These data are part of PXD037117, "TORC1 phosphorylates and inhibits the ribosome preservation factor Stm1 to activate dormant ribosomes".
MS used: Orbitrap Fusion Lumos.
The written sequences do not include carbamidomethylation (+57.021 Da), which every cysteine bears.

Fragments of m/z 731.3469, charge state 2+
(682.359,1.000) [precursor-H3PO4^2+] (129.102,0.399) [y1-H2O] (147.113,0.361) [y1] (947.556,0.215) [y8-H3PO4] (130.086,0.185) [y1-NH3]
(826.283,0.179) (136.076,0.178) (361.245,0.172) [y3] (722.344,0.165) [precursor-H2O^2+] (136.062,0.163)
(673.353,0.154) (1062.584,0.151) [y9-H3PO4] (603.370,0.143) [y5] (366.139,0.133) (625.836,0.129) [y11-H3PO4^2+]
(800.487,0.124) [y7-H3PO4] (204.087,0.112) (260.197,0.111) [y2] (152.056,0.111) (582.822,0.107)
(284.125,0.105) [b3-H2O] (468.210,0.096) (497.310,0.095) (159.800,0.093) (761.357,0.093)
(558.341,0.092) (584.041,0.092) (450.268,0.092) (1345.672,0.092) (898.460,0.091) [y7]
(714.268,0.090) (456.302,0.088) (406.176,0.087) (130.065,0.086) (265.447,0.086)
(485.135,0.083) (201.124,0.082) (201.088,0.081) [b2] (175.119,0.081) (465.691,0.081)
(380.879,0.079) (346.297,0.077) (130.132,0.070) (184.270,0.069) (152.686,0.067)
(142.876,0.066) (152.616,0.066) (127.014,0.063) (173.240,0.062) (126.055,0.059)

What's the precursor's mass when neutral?
Subtract 1.00728 from the m/z and multiply the result by 2: 1460.679 Da.

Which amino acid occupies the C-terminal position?
It is lysine (K).

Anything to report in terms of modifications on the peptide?
Yes (acetylation on the N-terminus and phosphorylation on S6).

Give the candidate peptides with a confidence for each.
(+42.01)-ASTDFS(+79.97)KIETLK - high